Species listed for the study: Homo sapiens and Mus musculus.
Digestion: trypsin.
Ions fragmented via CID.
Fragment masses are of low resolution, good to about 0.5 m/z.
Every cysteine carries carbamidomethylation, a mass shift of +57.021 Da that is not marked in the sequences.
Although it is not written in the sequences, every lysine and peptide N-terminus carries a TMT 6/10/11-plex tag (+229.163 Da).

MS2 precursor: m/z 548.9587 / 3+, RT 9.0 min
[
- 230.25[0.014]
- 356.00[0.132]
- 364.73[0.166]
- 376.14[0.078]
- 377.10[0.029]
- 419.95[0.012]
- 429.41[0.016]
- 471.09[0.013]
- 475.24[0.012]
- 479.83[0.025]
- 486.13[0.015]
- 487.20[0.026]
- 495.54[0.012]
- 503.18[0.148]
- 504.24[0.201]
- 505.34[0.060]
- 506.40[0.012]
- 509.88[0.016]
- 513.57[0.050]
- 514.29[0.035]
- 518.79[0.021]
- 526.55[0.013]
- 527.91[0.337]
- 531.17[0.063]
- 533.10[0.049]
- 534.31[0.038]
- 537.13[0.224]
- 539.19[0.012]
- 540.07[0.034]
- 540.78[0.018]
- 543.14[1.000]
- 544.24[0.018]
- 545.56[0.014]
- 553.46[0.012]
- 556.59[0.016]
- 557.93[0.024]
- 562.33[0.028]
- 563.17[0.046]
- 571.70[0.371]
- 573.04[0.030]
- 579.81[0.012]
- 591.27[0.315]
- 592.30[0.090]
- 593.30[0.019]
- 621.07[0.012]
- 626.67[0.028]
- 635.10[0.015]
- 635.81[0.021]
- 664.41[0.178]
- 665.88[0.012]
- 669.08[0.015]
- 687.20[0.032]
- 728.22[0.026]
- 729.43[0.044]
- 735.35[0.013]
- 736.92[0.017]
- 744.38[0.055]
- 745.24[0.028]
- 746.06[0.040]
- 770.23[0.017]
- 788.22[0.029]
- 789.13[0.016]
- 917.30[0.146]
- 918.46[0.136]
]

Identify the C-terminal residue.
Lysine, symbol K.

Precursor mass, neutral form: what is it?
It comes to 1643.854 Da, via (m/z − 1.00728) × 3.

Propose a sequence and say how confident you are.
GSEPSTEHSQK
Confidence: confident
Could also be: none close

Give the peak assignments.
* 376.14 = y1
* 504.24 = y2
* 591.27 = y3
* 728.22 = y4
* 364.73 = y4^2
* 479.83 = y6^2
* 503.18 = b3
* 687.20 = b5
* 788.22 = b6
* 917.30 = b7
* 527.91 = b8^2
* 487.20 = y2-NH3
* 514.29 = y7-H2O^2
* 518.79 = b8-H2O^2
* 571.70 = y8^2 or b9^2
* 543.14 = precursor-H2O^3
* 505.34 = y2 M+1
* 592.30 = y3 M+1
* 789.13 = b6 M+1

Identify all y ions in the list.
y1, y2, y3, y4 and y6.

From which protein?
Ankyrin-2 (Ank2, Q8C8R3, Mus musculus), residues 2262 to 2272.